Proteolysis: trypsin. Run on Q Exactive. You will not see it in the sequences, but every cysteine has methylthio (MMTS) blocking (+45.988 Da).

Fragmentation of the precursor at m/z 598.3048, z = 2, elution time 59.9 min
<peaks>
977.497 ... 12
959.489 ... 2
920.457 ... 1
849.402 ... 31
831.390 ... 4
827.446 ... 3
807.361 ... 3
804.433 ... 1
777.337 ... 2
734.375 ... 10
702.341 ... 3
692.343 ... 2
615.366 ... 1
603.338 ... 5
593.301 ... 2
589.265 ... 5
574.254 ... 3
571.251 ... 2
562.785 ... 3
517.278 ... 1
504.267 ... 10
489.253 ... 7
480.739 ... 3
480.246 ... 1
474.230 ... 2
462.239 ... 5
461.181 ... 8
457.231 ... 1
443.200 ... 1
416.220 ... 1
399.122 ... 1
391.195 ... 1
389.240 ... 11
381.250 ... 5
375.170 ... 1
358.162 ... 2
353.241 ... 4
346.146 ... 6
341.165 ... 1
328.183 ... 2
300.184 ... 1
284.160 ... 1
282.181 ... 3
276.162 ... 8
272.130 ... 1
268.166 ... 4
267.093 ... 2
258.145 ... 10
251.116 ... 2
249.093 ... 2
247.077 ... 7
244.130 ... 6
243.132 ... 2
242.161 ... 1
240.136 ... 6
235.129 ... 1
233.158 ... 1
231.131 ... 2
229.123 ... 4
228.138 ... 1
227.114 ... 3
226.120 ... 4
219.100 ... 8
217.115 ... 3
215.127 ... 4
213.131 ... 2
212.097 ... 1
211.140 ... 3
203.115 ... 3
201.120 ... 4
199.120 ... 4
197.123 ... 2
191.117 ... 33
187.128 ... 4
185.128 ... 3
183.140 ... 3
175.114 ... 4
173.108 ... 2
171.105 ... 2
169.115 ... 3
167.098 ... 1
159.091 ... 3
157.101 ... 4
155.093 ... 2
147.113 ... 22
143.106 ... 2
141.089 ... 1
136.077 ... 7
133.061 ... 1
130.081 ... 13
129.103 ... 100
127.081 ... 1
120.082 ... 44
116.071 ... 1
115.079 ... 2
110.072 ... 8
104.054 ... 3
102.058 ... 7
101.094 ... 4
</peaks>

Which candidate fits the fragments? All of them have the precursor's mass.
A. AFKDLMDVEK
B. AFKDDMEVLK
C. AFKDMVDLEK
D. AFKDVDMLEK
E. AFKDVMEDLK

Answer C: AFKDMVDLEK. Looking at matched b and y ions, we get 8 for A, 7 for B, 13 for C, 10 for D and 9 for E.

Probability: 99%
Assigned peaks:
104.05	immonium M
120.08	immonium F
129.10	y1-H2O
147.11	y1
191.12	a2
258.15	y2-H2O
358.16	internal DLE
375.17	internal KDM
389.24	y3
391.20	internal FKD
457.23	internal VDLE
462.24	b4
480.25	y8-H2O(2+)
480.74	y8-NH3(2+)
489.25	y8(2+)
504.27	y4
562.79	y9(2+)
603.34	y5
692.34	b6
734.38	y6
807.36	b7
831.39	y7-H2O
849.40	y7
920.46	b8
959.49	y8-H2O
977.50	y8